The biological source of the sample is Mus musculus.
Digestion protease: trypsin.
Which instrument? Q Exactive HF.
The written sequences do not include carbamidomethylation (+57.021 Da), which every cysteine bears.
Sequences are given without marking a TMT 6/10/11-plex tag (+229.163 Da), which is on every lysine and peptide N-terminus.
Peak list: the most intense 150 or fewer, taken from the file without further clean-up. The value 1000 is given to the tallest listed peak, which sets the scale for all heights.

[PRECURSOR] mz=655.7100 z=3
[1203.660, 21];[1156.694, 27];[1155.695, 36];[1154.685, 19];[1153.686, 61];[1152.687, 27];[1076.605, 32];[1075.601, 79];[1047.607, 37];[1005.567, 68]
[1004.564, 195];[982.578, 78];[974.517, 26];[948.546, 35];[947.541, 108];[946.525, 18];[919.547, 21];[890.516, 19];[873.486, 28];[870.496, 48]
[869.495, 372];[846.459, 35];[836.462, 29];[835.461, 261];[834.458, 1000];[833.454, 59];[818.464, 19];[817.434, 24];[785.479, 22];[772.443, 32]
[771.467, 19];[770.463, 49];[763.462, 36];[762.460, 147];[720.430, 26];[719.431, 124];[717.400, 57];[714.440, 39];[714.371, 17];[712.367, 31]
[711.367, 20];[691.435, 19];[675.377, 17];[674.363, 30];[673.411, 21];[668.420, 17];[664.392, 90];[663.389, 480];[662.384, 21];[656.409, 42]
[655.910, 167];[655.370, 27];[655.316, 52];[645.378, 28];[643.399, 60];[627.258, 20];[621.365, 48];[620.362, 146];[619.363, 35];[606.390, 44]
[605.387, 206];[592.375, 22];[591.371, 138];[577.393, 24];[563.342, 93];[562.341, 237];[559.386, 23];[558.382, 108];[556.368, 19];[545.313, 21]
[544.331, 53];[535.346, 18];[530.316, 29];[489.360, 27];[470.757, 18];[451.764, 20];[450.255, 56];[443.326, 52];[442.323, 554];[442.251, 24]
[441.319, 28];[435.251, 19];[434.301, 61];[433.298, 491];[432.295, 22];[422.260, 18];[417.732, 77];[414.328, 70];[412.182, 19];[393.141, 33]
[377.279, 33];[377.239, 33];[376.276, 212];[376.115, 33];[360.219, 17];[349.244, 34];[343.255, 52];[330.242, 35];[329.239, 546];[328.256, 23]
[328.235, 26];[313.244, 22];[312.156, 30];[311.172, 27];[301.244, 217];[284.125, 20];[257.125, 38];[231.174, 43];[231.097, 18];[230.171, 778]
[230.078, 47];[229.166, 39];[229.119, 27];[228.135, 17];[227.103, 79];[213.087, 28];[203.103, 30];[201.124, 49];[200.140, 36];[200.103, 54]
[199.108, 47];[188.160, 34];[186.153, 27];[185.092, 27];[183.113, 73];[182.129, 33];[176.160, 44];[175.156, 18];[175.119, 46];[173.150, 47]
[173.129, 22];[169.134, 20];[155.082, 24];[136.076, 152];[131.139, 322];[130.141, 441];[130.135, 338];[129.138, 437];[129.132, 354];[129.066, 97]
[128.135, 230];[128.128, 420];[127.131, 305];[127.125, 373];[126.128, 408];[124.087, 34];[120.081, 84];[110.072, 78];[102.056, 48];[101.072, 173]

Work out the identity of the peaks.
y1 +K	376.276
y2 +G	433.298
y3 +E	562.341
y4 +T	663.389
y5 +V	762.460
y6 +Q	890.516
b1 +V	329.239
b2 +L	442.323
b3 +Y	605.387
b4 +N	719.431
b5 +D	834.458
b6 +L	947.541
b7 +G	1004.564
b8 +A	1075.601
b9 +Q	1203.660
y3-H2O	544.331
y3-NH3	545.313
y4-H2O	645.378
y6-NH3	873.486
b5-NH3	817.434
a1	301.244
a2	414.328
a3	577.393
a4	691.435
a6	919.547
a8	1047.607
internal GA	129.066
internal VT-CO	173.129
internal VT-H2O	183.113
internal AQ	200.103
internal QV-CO	200.140
internal VT	201.124
internal TE-CO	203.103
internal TE-H2O	213.087
internal QV	228.135
internal DL	229.119
internal ND	230.078
internal TE	231.097
internal GAQ	257.125
internal YND	393.141
immonium Q	101.072
immonium E	102.056
immonium Y	136.076
whole tag	230.171
reporter	126.128
reporter	127.125
reporter	127.131
reporter	128.128
reporter	128.135
reporter	129.132
reporter	129.138
reporter	130.135
reporter	130.141
reporter	131.139
whole tag M+1	231.174
b1 M+1	330.242
y1 M+1	377.279
y2 M+1	434.301
b2 M+1	443.326
y3 M+1	563.342
b3 M+1	606.390
y4 M+1	664.392
b4 M+1	720.430
y5 M+1	763.462
b5 M+1	835.461
b5 M+2	836.462
b6 M+1	948.546
b7 M+1	1005.567
b8 M+1	1076.605

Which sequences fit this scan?
VLYNDLGAQVTEGK
Match confidence: firm

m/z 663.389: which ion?
The peak at m/z 663.389 comes from y4, that is, the last 4 residues (TEGK), charge 1+.